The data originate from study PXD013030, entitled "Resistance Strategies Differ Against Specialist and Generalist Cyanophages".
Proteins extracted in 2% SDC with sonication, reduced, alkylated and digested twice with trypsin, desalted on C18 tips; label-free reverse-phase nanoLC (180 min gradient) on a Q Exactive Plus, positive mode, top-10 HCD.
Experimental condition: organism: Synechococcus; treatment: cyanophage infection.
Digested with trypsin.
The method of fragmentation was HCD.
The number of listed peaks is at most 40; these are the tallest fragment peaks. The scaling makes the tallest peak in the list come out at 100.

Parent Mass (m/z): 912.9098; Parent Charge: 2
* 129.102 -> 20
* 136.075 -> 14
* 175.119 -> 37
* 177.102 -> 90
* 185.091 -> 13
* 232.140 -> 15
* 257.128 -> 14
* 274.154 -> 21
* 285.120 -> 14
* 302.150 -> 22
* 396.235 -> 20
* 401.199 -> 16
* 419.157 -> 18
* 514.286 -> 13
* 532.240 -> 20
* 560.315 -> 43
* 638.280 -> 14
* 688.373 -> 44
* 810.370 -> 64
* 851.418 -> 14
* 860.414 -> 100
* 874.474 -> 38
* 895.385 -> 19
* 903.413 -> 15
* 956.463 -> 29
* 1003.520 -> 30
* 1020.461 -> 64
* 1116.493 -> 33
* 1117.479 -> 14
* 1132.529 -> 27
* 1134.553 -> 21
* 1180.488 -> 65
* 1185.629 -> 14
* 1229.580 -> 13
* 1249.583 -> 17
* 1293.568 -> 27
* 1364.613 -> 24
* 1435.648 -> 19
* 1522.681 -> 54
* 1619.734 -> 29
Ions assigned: {"175.119": "y1 +R", "1020.461": "y9", "1180.488": "y10 +C(cam)", "1293.568": "y11 +I", "419.157": "b4", "532.240": "b5 +L", "956.463": "y9-CH4SO", "1116.493": "y10-CH4SO", "638.280": "y11-H2O++", "401.199": "TGEL internal"}
Candidate: MTGELIC(cam)PVAM(ox)ENGMR
Reliability: 80%
Close rivals: MTGELIC(cam)PVAMENGM(ox)R (confidence 10%)
Same sequence; the site is what is uncertain.